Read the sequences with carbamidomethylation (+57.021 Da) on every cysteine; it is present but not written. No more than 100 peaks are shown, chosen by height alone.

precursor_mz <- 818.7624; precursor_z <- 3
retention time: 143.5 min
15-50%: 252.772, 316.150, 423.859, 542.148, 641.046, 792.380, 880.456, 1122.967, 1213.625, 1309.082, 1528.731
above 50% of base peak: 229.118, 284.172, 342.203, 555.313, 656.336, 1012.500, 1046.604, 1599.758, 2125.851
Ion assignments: 229.118 is b2, 342.203 is b3, 1012.500 is y9, 656.336 is y6, 284.172 is y2, 1599.758 is y15, 1528.731 is y14, 880.456 is y8-NH3, 316.150 is int(SID)
Peptide call: LDLLSTLVASDNSIDQLSGDIHK
Probability: 90%
Competing matches: none close
Modified residues: none | Elemental formula: C105H176N28O39 | Matched intensity: 51% | Bonds covered: 7 of 22 | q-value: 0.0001 | Protein: Leucine rich repeat containing 47 (LRRC47, A0A671U3E4) | Protein's organism: Sparus aurata | Precursor neutral mass: 2453.265 Da

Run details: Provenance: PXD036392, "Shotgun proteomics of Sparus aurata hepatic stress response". Biological source: Sparus aurata. Sample details: material: liver; trial: overcrowding; time: 54 days. Enzymatic digestion was performed using trypsin. Which instrument? Q Exactive.